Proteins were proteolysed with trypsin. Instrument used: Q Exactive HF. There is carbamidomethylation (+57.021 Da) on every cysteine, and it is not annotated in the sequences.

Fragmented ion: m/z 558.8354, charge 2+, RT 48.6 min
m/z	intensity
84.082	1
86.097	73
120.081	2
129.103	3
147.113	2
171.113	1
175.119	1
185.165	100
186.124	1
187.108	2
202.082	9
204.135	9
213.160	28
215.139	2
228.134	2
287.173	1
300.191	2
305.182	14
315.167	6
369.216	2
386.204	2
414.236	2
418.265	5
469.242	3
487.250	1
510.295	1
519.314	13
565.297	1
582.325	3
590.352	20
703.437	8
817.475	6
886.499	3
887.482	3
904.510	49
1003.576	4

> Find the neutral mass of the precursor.
That works out to 1115.656 Da: (m/z − 1.00728) × 2.

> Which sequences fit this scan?
LVSNLATLTGK
Probability: 99%

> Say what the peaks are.
185.17,a2
86.10,immonium L/I
904.51,y9
213.16,b2
590.35,y6
305.18,y3
519.31,y5
204.14,y2
202.08,int(SN)
703.44,y7
315.17,int(SNL)
817.48,y8
418.27,y4
1003.58,y10
886.50,y9-H2O
129.10,y1-H2O
887.48,y9-NH3
386.20,int(SNLA)
147.11,y1
414.24,b4
300.19,b3
228.13,int(NL)
187.11,y2-NH3
215.14,int(TL)
287.17,y3-H2O
84.08,immonium K-NH3
186.12,y2-H2O
510.30,b5-NH3